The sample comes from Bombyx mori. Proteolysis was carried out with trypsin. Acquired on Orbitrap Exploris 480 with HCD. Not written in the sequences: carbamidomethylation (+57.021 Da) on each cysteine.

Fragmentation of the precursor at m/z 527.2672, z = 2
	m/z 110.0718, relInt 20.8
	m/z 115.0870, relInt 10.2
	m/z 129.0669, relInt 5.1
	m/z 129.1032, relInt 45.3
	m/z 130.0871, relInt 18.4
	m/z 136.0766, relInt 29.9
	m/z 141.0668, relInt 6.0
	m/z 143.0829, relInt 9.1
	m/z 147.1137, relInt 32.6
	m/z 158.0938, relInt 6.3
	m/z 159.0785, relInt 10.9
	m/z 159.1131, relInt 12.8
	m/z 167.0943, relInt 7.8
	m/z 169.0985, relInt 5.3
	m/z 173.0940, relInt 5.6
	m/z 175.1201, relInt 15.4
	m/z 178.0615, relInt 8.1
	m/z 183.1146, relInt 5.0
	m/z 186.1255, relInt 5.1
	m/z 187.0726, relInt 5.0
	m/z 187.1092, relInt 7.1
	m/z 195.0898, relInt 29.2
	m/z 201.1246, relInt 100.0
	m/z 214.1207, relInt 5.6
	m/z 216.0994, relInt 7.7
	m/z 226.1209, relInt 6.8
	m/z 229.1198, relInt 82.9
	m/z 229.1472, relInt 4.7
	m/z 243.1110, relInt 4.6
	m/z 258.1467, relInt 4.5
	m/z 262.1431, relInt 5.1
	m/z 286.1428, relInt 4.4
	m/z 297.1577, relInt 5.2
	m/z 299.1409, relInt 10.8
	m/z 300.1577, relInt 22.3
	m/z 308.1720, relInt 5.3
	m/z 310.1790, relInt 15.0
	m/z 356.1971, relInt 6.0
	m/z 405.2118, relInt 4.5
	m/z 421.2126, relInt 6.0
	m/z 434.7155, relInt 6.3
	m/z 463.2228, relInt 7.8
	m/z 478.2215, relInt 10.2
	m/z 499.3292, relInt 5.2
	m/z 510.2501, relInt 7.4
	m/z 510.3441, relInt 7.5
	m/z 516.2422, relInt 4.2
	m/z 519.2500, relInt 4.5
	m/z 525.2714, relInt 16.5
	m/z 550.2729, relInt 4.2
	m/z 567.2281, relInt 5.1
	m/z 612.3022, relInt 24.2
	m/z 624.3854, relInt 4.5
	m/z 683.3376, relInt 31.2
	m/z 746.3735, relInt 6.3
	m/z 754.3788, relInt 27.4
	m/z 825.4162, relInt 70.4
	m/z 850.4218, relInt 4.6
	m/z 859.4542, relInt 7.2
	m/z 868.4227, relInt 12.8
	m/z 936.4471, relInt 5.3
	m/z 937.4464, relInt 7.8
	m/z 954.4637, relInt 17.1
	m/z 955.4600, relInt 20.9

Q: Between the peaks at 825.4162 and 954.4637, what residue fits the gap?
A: The two peaks differ by 129.0475; this matches glutamate (E), residue mass 129.0426.

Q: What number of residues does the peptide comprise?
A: 10 amino acid residues.

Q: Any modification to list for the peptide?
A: No, there is none to report.

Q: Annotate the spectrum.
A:
115.09: int(AA-CO)
129.10: y1-H2O
130.09: y1-NH3
136.08: imm Y
141.07: int(AS-H2O)
143.08: int(AA)
147.11: y1
159.08: int(AS)
201.12: a2
214.12: int(AAA)
216.10: int(SQ)
229.12: b2
300.16: b3
310.18: y2
421.21: y3-NH3
525.27: y4
612.30: y5
683.34: y6
754.38: y7
825.42: y8
936.45: y9-H2O
954.46: y9

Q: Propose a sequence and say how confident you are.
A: VEAAASSQYK (prob. 0.99)

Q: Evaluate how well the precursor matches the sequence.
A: The mass error is +5.7 ppm, as the calculated m/z is 527.2642.

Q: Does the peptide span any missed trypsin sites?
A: Missed sites: 0.

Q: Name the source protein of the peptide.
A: Structural maintenance of chromosomes protein (A0A8R1WFR0), residues 309 to 318.